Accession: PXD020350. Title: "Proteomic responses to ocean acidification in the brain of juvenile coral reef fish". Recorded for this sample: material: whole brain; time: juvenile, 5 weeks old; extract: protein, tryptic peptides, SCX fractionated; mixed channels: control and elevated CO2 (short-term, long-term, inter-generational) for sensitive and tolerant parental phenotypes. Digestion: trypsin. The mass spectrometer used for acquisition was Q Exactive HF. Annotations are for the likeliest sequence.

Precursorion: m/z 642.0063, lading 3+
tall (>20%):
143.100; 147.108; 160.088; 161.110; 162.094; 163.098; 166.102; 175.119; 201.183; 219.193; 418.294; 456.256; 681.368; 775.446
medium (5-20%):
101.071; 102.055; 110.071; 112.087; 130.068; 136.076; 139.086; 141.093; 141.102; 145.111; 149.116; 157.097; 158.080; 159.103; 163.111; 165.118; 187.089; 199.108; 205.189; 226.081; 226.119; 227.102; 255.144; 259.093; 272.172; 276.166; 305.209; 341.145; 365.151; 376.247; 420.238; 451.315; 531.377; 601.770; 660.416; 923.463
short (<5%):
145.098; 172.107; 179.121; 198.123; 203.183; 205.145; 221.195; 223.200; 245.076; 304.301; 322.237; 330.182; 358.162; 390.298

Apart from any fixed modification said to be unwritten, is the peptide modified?
Yes; an iTRAQ 8-plex tag on the N-terminus.

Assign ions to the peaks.
175.119  y(1)
272.172  y(2)
456.256  y(4)
681.368  y(6)
923.463  y(8)
418.294  b(1)
531.377  b(2)
660.416  b(3)
775.446  b(4)
255.144  y(2)-NH3
390.298  a(1)
341.145  int PEN
101.071  Imm-Q
102.055  Imm-E
112.087  Imm-R-NH3
305.209  tag ion

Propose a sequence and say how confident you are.
[+304.2054]-ILEDPENQPQPSPR
Confidence in the match: firm, 99%

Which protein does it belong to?
Methanethiol oxidase (A0A3Q1FC60), residues 390 to 403; it is shared, with other genes numbering 1.

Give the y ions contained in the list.
y1, y2, y4, y6 and y8.

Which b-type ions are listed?
b1, b2, b3 and b4.